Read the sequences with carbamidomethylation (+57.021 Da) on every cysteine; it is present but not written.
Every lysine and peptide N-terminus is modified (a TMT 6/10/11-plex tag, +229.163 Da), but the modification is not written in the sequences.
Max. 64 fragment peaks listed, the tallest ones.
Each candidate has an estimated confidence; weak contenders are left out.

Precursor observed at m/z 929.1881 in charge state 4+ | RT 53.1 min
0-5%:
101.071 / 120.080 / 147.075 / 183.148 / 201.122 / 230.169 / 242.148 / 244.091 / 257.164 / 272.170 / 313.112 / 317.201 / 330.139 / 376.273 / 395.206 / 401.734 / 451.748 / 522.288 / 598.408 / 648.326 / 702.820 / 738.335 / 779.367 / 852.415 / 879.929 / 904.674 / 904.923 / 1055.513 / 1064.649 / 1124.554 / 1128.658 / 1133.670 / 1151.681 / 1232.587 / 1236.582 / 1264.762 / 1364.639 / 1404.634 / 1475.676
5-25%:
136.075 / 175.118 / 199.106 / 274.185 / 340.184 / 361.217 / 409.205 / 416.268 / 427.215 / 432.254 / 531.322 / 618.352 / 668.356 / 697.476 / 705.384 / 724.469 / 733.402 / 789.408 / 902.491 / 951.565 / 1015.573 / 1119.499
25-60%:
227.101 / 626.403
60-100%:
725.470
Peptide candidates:
1) SVPLVPELSLQNSQASYAGDLS(ph)S(ph)EM(ox)SSVASVR - 0.20
2) SVPLVPELSLQNSQAS(ph)YAGDLS(ph)SEM(ox)SSVASVR - 0.15
3) SVPLVPELSLQNS(ph)QASYAGDLS(ph)SEM(ox)SSVASVR - 0.15
4) SVPLVPELSLQNSQAS(ph)YAGDLSS(ph)EM(ox)SSVASVR - 0.10
The site of the modification is ambiguous.
Neutral mass: 3712.723 Da
Peak assignments (first sequence):
- 101.071: Imm-Q
- 136.075: Imm-Y
- 175.118: y1
- 199.106: PE-CO internal
- 201.122: LS internal
- 227.101: PE internal
- 230.169: whole tag
- 242.148: LQ internal
- 244.091: AGD internal
- 274.185: y2
- 317.201: b1
- 330.139: QNS internal
- 340.184: PEL internal
- 361.217: y3
- 416.268: b2
- 427.215: PELS internal
- 432.254: y4
- 531.322: y5
- 598.408: a4
- 618.352: y6
- 626.403: b4
- 668.356: PELSLQ internal
- 697.476: a5
- 705.384: y7
- 725.470: b5
- 852.415: y8
- 951.565: b7
- 1064.649: b8
- 1133.670: b9-H2O
- 1151.681: b9
- 1264.762: b10

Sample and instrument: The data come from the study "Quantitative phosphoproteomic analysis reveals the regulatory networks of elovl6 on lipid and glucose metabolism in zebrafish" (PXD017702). In terms of species, the sample is from Danio rerio. Conditions of this sample: material: liver; extract: IMAC phosphopeptide enrichment; tmt mix: wild type and elovl6 knockout livers. The digest was prepared with trypsin. Instrument = Q Exactive Plus; fragmentation = HCD.